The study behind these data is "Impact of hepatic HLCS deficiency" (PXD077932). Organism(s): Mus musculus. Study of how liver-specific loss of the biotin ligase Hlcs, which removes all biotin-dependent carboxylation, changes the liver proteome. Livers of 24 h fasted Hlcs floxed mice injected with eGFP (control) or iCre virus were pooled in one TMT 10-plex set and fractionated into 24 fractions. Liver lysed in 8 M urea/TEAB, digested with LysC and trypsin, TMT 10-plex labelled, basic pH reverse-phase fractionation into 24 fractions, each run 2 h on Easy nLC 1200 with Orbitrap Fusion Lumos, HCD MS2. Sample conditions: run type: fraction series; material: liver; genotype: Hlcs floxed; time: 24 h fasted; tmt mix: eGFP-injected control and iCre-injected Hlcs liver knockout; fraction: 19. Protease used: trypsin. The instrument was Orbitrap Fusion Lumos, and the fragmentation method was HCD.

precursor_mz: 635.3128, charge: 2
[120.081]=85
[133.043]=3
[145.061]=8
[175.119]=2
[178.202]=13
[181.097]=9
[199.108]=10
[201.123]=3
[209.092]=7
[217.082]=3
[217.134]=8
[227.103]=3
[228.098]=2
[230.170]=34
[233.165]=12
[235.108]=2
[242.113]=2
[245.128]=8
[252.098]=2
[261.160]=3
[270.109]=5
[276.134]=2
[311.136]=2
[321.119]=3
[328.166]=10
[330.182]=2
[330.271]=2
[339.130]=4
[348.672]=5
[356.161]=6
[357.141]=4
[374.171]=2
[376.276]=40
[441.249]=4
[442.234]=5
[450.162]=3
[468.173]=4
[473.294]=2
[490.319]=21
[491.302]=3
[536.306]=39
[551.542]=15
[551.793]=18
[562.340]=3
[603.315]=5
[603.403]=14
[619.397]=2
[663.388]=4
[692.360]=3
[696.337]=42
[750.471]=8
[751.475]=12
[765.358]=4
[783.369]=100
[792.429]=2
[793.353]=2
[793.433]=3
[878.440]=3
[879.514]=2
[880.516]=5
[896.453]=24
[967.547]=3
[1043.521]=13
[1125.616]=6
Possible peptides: {"EPFLSC[+57.0215]C[+57.0215]K[+229.1629]": 0.99}
Modified residues: carbamidomethylation on C6, carbamidomethylation on C7 and a TMT 6/10/11-plex tag on K8
Theoretical neutral mass: 1268.6096 Da
Precursor error: +1.1 ppm
Intensity explained: 66%
Bonds covered: 6 of 7
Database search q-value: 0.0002
Order taken from the database: E1-P2
Fragment ions: {"y4": 783.369, "immonium F": 120.081, "y3": 696.337, "y1": 376.276, "y2": 536.306, "intact tag": 230.170, "y5": 896.453, "y6": 1043.521, "internal FL-CO": 233.165, "a2": 199.108, "internal PF": 245.128, "internal PF-CO": 217.134, "b2-H2O": 209.092, "b3-H2O": 356.161, "y4-H2O": 765.358, "internal FL": 261.160, "internal LS": 201.123, "b2": 227.103, "y5-H2O": 878.440, "immonium C(cam)": 133.043, "b3": 374.171}